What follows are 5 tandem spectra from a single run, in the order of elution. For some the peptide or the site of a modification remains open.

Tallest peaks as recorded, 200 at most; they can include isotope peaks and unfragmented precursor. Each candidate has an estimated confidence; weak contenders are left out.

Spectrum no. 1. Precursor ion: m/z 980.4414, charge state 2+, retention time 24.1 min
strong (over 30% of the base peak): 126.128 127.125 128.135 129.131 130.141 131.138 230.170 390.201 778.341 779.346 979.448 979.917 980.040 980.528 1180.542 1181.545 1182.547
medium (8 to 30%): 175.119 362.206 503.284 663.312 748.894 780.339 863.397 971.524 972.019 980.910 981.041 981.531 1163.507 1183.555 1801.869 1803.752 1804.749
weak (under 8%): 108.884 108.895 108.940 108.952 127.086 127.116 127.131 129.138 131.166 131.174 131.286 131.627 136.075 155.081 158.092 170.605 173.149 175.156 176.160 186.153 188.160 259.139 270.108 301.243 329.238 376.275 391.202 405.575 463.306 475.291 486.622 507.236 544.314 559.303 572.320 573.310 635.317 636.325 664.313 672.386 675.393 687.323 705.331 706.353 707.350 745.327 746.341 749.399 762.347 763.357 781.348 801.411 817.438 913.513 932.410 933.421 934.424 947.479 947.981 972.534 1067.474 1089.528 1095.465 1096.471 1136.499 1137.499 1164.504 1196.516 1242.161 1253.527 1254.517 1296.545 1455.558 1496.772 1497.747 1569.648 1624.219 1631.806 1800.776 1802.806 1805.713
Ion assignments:
126.128  reporter
127.086  PG-CO internal
127.125  reporter
127.131  reporter
128.135  reporter
129.131  reporter
129.138  reporter
130.141  reporter
131.138  reporter
136.075  Imm-Y
155.081  PG internal
158.092  y1-NH3
175.119  y1
230.170  cleaved tag
259.139  y2-NH3
270.108  DPG internal
362.206  a1
390.201  b1
391.202  b1 M+1
475.291  a2
503.284  b2
507.236  y4
635.317  a3
636.325  a3 M+1
663.312  b3
664.313  b3 M+1
687.323  y6-H2O
705.331  y6
745.327  y7-NH3
762.347  y7
763.357  y7 M+1
778.341  b4
779.346  b4 M+1
863.397  y8
932.410  b6
933.421  b6 M+1
934.424  b6 M+2
1067.474  a7
1095.465  b7
1096.471  b7 M+1
1163.507  y11-NH3
1164.504  y11-NH3 M+1
1180.542  y11
1181.545  y11 M+1
1182.547  y11 M+2
1183.555  y11 M+3
1196.516  b8
1253.527  b9
Peptide candidates:
1. [+229.1629]-C[+57.0215]LC[+57.0215]DPGYTGPTC[+57.0215]ATR via the M+2 peak, probability 99%
Chemical formula: C77[13C]4H129N22[15N]O27S3; Source protein: Tenascin-X (TNXB, P22105); Measured neutral mass: 1958.868 Da (M+2 peak)

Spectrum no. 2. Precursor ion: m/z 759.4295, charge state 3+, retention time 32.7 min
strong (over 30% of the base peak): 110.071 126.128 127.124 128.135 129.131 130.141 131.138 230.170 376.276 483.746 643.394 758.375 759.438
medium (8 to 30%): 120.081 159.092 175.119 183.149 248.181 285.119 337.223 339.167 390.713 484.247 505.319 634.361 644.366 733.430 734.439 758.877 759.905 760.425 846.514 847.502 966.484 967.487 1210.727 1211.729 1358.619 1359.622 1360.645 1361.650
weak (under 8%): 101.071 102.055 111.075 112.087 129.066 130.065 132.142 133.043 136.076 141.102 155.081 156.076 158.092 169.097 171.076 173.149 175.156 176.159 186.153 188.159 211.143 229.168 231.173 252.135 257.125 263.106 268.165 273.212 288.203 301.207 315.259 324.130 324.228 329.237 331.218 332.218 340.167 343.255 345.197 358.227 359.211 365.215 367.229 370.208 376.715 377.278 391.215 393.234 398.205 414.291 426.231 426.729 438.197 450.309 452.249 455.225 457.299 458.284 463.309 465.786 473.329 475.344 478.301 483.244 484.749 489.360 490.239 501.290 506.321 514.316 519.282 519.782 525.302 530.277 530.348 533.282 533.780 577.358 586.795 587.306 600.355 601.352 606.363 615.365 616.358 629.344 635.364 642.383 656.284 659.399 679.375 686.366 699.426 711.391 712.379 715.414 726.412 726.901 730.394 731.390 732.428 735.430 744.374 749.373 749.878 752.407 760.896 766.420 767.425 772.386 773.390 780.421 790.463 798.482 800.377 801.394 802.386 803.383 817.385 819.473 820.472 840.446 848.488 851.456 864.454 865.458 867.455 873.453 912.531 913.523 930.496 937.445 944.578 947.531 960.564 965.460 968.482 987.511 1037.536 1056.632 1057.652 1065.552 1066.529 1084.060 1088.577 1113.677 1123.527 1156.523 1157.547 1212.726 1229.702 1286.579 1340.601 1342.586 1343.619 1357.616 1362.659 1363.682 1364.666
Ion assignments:
102.055  Imm-E
110.071  Imm-H
111.075  Imm-H M+1
126.128  reporter
127.124  reporter
128.135  reporter
129.131  reporter
130.141  reporter
131.138  reporter
132.142  reporter M+1
230.170  cleaved tag
231.173  cleaved tag M+1
252.135  PGP internal
268.165  GPI internal
273.212  a1
301.207  b1
324.130  GEH internal
324.228  PII internal
358.227  b2
365.215  PGPI internal
376.276  y1
377.278  y1 M+1
390.713  b6++
391.215  b6++ M+1
426.231  b7++
426.729  b7++ M+1
457.299  b3
478.301  PGPII internal
483.746  b8++
484.247  b8++ M+1
484.749  b8++ M+2
505.319  y2
506.321  y2 M+1
514.316  b4
533.282  b9++
533.780  b9++ M+1
634.361  y3
635.364  y3 M+1
715.414  y4-H2O
733.430  y4
734.439  y4 M+1
780.421  b6
846.514  y5
851.456  b7
966.484  b8
967.487  b8 M+1
1065.552  b9
1113.677  y8
1210.727  y9
1211.729  y9 M+1
1212.726  y9 M+2
Peptide candidates:
1. [+229.1629]-AGVGEHADVPGPIIVEEK[+229.1629] via the M+1 peak, probability 99%
Chemical formula: C96[13C]8H169N23[15N]2O31; Source protein: Titin (TTN, Q8WZ42); Measured neutral mass: 2275.267 Da (M+1 peak)

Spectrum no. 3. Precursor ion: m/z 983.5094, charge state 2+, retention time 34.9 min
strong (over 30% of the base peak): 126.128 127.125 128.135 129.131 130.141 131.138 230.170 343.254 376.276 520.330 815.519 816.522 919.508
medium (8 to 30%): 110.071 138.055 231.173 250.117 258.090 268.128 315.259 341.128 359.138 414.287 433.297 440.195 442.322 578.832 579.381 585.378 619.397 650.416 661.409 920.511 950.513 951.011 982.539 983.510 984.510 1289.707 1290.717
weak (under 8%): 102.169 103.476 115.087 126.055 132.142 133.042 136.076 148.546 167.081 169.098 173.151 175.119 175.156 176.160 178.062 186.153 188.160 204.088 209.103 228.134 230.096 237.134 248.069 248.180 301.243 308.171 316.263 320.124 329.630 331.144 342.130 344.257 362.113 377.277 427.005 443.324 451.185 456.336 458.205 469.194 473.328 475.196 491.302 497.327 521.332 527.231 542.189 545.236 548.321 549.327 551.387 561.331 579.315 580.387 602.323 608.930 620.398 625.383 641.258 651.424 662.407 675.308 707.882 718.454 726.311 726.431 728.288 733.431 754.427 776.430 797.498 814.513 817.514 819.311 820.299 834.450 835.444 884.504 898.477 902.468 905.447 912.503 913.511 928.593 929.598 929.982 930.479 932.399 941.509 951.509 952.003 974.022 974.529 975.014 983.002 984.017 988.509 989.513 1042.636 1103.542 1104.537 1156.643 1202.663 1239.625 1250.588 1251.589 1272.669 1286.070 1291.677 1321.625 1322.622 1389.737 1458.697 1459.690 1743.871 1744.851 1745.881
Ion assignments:
110.071  Imm-H
126.128  reporter
127.125  reporter
128.135  reporter
129.131  reporter
130.141  reporter
131.138  reporter
132.142  reporter M+1
230.170  cleaved tag
231.173  cleaved tag M+1
308.171  VHA internal
315.259  a1
316.263  a1 M+1
343.254  b1
344.257  b1 M+1
376.276  y1
377.277  y1 M+1
442.322  b2
443.324  b2 M+1
491.302  y2
548.321  y3
549.327  y3 M+1
551.387  a3
579.381  b3
580.387  b3 M+1
650.416  b4
651.424  b4 M+1
661.409  y4
662.407  y4 M+1
776.430  y5
797.498  b5
912.503  b6
913.511  b6 M+1
950.513  parent-CH4SO++
951.011  parent-CH4SO++ M+1
951.509  parent-CH4SO++ M+2
952.003  parent-CH4SO++ M+3
988.509  y7-CH4SO
989.513  y7-CH4SO M+1
1103.542  y8-CH4SO
1104.537  y8-CH4SO M+1
1239.625  b9-CH4SO
1458.697  y11-CH4SO
1459.690  y11-CH4SO M+1
Peptide candidates:
1. [+229.1629]-IVHAFDM[+15.9949]EDLGDK[+229.1629] via the M+2 peak, probability 90%
Chemical formula: C81[13C]8H140N18[15N]2O27S; Source protein: CDGSH iron-sulfur domain-containing protein 1 (CISD1, Q9NZ45); Measured neutral mass: 1965.004 Da (M+2 peak)

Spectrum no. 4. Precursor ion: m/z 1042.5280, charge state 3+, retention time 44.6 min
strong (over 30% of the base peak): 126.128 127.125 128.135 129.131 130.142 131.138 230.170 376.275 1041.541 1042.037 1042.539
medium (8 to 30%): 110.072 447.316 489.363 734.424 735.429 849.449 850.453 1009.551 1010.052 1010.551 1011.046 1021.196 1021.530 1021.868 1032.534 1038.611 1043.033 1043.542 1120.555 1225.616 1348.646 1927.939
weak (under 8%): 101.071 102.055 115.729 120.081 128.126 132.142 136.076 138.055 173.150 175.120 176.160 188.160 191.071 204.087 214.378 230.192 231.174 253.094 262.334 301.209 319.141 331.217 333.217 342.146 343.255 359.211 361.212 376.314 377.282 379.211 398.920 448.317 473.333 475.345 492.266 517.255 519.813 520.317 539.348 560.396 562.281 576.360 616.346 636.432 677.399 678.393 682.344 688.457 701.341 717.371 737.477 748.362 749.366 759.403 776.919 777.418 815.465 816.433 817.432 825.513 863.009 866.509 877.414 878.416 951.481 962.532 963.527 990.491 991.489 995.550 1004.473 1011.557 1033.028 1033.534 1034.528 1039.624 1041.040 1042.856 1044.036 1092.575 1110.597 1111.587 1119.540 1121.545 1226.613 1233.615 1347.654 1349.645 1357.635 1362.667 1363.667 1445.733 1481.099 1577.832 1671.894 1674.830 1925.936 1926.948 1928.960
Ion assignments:
102.055  Imm-E
110.072  Imm-H
120.081  Imm-F
126.128  reporter
127.125  reporter
128.126  reporter
128.135  reporter
129.131  reporter
130.142  reporter
131.138  reporter
132.142  reporter M+1
230.170  cleaved tag
231.174  cleaved tag M+1
343.255  b1
376.275  y1
377.282  y1 M+1
489.363  y2
519.813  b7++
520.317  b7++ M+1
636.432  y3
737.477  y4
866.509  y5
995.550  y6
1021.196  parent-CH4SO+++
1021.530  parent-CH4SO+++ M+1
1021.868  parent-CH4SO+++ M+2
1038.611  b7
1092.575  y7-H2O
1110.597  y7
1225.616  y8
1226.613  y8 M+1
1362.667  y9
1363.667  y9 M+1
Peptide candidates:
1. [+229.1629]-LVRPEVDVM[+15.9949]C[+57.0215]TAFHDN[+0.9840]EETFLK[+229.1629], probability 98%
Chemical formula: C132[13C]8H219N31[15N]2O43S2; Error: +0.2 ppm; Source protein: Albumin (ALB, P02768); Measured neutral mass: 3124.562 Da

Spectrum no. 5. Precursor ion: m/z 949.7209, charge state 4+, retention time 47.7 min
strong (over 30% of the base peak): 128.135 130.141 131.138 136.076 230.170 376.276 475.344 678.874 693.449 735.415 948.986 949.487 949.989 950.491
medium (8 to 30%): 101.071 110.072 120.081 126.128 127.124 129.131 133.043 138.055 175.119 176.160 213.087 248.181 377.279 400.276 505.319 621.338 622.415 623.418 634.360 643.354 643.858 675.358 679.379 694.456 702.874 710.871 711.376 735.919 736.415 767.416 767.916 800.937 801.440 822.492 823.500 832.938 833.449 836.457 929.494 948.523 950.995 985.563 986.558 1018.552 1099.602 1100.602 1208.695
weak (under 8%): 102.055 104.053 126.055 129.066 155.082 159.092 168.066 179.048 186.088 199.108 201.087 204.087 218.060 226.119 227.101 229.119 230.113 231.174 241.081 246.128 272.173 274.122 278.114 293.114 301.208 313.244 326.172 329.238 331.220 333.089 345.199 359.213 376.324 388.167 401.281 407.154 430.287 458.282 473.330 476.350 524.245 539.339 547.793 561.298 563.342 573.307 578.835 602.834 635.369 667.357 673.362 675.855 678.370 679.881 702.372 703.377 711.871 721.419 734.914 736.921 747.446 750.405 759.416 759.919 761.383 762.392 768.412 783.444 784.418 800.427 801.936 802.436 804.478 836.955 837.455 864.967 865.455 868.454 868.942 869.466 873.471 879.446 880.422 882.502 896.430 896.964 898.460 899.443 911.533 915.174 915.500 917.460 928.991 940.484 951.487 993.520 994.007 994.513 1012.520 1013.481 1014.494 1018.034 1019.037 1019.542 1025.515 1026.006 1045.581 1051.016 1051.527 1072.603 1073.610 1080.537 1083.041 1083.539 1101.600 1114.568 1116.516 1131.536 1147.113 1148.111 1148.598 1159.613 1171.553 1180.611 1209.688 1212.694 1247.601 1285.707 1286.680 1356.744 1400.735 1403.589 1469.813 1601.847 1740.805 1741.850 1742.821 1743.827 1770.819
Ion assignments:
101.071  Imm-Q
102.055  Imm-E
104.053  Imm-M
120.081  Imm-F
126.128  reporter
127.124  reporter
128.135  reporter
129.131  reporter
130.141  reporter
131.138  reporter
133.043  Imm-C(cam)
136.076  Imm-Y
230.170  cleaved tag
231.174  cleaved tag M+1
376.276  y1
377.279  y1 M+1
388.167  C[+57.0215]IN internal
407.154  NYE internal
475.344  y2
476.350  y2 M+1
561.298  b5++
622.415  y3
623.418  y3 M+1
675.358  b7++
675.855  b7++ M+1
693.449  y4
694.456  y4 M+1
710.871  b8++
711.376  b8++ M+1
711.871  b8++ M+2
767.416  b9++
767.916  b9++ M+1
768.412  b9++ M+2
804.478  y5-H2O
822.492  y5
823.500  y5 M+1
832.938  b10++
868.454  b11++
896.964  b12++
985.563  y6
986.558  y6 M+1
1025.515  b14++
1083.041  b15++
1083.539  b15++ M+1
1099.602  y7
1100.602  y7 M+1
1101.600  y7 M+2
1131.536  y18++
1212.694  y8
1285.707  b7-CH4SO
1356.744  b8-CH4SO
Peptide candidates:
1. [+229.1629]-M[+15.9949]K[+229.1629]EEEVEALMAGQEDSNGC[+57.0215]INYEAFVK[+229.1629] via the M+1 peak, probability 75%
2. [+229.1629]-MK[+229.1629]EEEVEALM[+15.9949]AGQEDSNGC[+57.0215]INYEAFVK[+229.1629] via the M+1 peak, probability 15%
3. [+229.1629]-M[+15.9949]K[+229.1629]EEEVEALMAGQEDSN[+0.9840]GC[+57.0215]INYEAFVK[+229.1629], probability 10%
Source protein: Myosin light chain 1/3, skeletal muscle isoform (MYL1, P05976); Measured neutral mass: 3794.854 Da (M+1 peak)

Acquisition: The sample under study is from Homo sapiens. Recorded for this sample: run type: fraction series; material: synovial tissue; mixed groups: rheumatoid arthritis pools and osteoarthritis pools; extract: high pH reversed-phase peptide fraction. The digestion used trypsin. Instrument: Q Exactive, HCD.